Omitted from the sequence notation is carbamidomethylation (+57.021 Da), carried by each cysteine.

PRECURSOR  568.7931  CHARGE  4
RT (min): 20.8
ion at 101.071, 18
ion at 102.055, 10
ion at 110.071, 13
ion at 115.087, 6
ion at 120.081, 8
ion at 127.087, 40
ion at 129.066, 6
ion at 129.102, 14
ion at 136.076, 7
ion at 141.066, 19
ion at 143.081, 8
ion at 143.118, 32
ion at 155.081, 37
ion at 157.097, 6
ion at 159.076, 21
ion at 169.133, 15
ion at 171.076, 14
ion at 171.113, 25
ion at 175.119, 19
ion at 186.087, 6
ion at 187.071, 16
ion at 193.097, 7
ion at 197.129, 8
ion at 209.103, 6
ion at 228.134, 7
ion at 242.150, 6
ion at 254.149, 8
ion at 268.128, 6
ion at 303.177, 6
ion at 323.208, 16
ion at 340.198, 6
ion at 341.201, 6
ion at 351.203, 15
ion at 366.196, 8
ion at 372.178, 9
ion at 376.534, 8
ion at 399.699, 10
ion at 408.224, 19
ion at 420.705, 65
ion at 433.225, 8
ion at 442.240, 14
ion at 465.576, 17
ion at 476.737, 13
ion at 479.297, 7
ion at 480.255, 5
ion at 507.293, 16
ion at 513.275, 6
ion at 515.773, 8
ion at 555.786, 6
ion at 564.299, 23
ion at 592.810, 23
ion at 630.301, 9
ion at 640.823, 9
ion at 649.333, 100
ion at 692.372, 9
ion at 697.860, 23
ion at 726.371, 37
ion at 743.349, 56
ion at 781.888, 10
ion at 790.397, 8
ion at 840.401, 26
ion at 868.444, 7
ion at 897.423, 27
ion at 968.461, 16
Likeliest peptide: GEPGPVGVQGPP[Oxidation]GPAGEEGKRGAR - good, 90%
PTMs: oxidation on P12
Formula: C95H154N32O33
Precursor error: +3.4 ppm
Share of listed intensity explained: 43%
Bond coverage: 12 of 23
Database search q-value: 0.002
Protein: Collagen alpha-1(I) chain (COL1A1, P02452)
Residues: 449-472
Organism: Homo sapiens
Residues whose order the peaks leave open: G1-E2, P3-V6, G7-V8, G16-R21, G22-A23
Fragment ions: 649.33: y13 2+; 726.37: y15 2+; 564.30: y11 2+; 697.86: y14 2+; 592.81: y12 2+; 159.08: a2; 175.12: y1; 408.22: internal PGPVG; 101.07: imm. Q; 465.58: y14 3+; 187.07: b2; 507.29: internal PGPVGV; 351.20: internal PGPV; 102.06: imm. E; 781.89: y16-NH3 2+; 640.82: y13-NH3 2+; 515.77: y10 2+; 790.40: y16 2+; 254.15: internal GPV; 433.23: y13 3+; 376.53: y11 3+; 868.44: y18 2+; 555.79: y11-NH3 2+; 268.13: internal GPP[Oxidation]; 303.18: y3; 480.26: y9 2+

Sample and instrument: Sample source (organism): Homo sapiens. Sample conditions: material: normal palmar fascia explant tissue; clinical group: normal (carpal tunnel surgery control). Digestion was done with trypsin. Tandem mass spectra were obtained on Q Exactive.